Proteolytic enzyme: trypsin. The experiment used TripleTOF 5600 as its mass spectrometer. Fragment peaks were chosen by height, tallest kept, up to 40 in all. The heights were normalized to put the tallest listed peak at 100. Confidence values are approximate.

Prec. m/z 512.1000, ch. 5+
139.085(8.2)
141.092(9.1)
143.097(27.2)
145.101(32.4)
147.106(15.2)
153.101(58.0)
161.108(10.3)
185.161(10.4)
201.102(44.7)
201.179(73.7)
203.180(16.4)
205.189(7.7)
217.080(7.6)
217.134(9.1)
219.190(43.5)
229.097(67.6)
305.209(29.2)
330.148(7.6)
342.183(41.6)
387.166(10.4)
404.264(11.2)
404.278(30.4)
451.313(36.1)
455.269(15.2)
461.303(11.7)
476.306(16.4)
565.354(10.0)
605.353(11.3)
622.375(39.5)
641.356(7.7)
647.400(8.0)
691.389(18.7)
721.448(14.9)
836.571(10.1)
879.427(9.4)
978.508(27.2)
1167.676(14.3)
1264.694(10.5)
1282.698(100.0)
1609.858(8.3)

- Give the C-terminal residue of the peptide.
  That is lysine (K).

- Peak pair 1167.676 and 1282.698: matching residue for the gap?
  The gap is 115.022, which matches aspartate (D), residue mass 115.027.

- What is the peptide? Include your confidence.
  1. (itraq8)-VK(itraq8)DTDDVPMILVGNK(itraq8) | 0.99

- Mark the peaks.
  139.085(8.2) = n/a
141.092(9.1) = n/a
143.097(27.2) = n/a
145.101(32.4) = n/a
147.106(15.2) = n/a
153.101(58.0) = n/a
161.108(10.3) = n/a
185.161(10.4) = n/a
201.102(44.7) = n/a
201.179(73.7) = n/a
203.180(16.4) = n/a
205.189(7.7) = n/a
217.080(7.6) = n/a
217.134(9.1) = n/a
219.190(43.5) = n/a
229.097(67.6) = n/a
305.209(29.2) = whole tag
330.148(7.6) = n/a
342.183(41.6) = int PMI
387.166(10.4) = n/a
404.264(11.2) = n/a
404.278(30.4) = b1
451.313(36.1) = y1
455.269(15.2) = n/a
461.303(11.7) = n/a
476.306(16.4) = b3^2
565.354(10.0) = y2
605.353(11.3) = y3-NH3
622.375(39.5) = y3
641.356(7.7) = n/a
647.400(8.0) = n/a
691.389(18.7) = b7^2
721.448(14.9) = y4
836.571(10.1) = b2
879.427(9.4) = n/a
978.508(27.2) = n/a
1167.676(14.3) = b5
1264.694(10.5) = b6-H2O
1282.698(100.0) = b6
1609.858(8.3) = b9

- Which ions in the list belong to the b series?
  b1, b2, b3, b5, b6, b7 and b9.

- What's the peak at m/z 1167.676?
  For m/z 1167.676, the assignment is b5: the first 5 residues (VKDTD), charge 1+.

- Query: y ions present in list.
  y1, y2, y3 and y4.